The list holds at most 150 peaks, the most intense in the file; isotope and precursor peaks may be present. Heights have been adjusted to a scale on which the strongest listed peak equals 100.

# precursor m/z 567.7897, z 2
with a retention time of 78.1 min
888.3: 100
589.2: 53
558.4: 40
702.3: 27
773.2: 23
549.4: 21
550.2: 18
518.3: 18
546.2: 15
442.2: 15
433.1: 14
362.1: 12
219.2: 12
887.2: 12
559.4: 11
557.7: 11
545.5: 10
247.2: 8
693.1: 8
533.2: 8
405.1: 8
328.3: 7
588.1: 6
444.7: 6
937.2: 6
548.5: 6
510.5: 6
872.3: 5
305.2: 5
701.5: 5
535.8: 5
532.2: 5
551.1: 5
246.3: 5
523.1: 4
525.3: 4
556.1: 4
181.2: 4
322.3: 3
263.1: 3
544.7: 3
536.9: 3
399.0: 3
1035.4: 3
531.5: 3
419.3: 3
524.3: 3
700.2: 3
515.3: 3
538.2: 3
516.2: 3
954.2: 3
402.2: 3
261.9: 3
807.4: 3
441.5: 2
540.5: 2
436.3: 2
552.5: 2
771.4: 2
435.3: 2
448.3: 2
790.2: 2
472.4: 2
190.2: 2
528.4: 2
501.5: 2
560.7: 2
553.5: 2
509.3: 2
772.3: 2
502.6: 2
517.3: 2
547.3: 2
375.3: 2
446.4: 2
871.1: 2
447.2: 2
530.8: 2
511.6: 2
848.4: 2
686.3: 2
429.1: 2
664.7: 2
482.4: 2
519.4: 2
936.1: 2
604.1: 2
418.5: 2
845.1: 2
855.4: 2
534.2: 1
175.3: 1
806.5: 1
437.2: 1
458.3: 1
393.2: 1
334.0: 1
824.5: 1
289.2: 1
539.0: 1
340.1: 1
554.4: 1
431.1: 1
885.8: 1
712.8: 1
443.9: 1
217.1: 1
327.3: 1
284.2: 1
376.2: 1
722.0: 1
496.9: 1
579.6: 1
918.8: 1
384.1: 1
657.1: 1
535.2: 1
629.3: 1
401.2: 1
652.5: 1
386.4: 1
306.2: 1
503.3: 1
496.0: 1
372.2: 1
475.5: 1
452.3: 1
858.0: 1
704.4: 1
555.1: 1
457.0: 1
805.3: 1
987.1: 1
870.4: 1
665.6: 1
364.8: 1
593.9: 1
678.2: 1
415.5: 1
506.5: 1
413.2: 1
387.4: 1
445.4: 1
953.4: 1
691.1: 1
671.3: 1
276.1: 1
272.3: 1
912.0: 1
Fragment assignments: y2 at 328.3, y3 at 442.2, y4 at 589.2, y5 at 702.3, y6 at 773.2, y7 at 888.3, y8 at 1035.4, y8²⁺ at 518.3, b2 at 247.2, b3 at 362.1, b4 at 433.1, b5 at 546.2, b6 at 693.1, b7 at 807.4, b8 at 954.2, b7-NH3 at 790.2, a2 at 219.2, precursor-H2O²⁺ at 558.4, b5 isotope at 547.3
Matches:
1) VFDAIM(ox)NFR(+6), probability 99%
PTMs: oxidation on M6 and a heavy SILAC label on R9; Formula: C45[13C]6H77N13O14S; Precursor error: +1.2 ppm; Explained intensity: 51%; From protein: Elongation factor 2 (Eef2, P58252); Position in protein: 300-308; Protein's organism: Mus musculus

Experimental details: Taxon: Mus musculus. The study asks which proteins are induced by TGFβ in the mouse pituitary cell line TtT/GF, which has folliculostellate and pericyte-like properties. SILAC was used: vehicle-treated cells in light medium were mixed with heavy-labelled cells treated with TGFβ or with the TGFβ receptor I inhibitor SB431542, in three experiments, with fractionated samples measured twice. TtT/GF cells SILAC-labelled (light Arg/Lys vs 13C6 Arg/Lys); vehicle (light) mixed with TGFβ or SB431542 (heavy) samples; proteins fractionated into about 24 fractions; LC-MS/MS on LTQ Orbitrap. Protease: trypsin. The peptides were measured on LTQ Orbitrap. Fragments were measured at unit resolution, so match them within 0.5 m/z.